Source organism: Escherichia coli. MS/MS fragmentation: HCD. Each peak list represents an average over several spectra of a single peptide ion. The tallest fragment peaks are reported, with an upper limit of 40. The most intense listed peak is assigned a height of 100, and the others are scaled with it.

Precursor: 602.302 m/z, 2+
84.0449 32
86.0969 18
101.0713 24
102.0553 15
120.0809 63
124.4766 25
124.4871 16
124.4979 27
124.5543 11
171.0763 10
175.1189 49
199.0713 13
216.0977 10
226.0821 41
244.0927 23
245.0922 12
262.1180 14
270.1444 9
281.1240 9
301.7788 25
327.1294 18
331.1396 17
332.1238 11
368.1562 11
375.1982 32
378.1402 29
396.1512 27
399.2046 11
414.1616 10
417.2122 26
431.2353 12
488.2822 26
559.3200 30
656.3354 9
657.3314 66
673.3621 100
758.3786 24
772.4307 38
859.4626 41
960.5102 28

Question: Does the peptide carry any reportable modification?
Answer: Modifications to report: none.

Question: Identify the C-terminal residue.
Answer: Arginine, R.

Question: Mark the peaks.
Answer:
y_1	175.1189
y_3	375.1982
y_4	488.2822
y_5	559.3200
y_6	673.3621
y_7	772.4307
y_8	859.4626
y_9	960.5102
b_2	244.0927
y_6-NH3	656.3354
b_2-H2O	226.0821
b_3-H2O	327.1294
b_4-H2O	414.1616
a_1	102.0553
a_2	216.0977
imm(E-H2O)	84.0449
imm(L/I)	86.0969

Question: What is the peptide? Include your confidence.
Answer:
- ENTSVNALAER | high, 99%

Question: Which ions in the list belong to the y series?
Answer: y1, y3, y4, y5, y6, y7, y8 and y9.

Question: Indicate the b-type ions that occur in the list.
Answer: b2.

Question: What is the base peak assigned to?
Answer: m/z 673.3621 is identified as y_6, representing the last 6 residues (NALAER), charge 1+.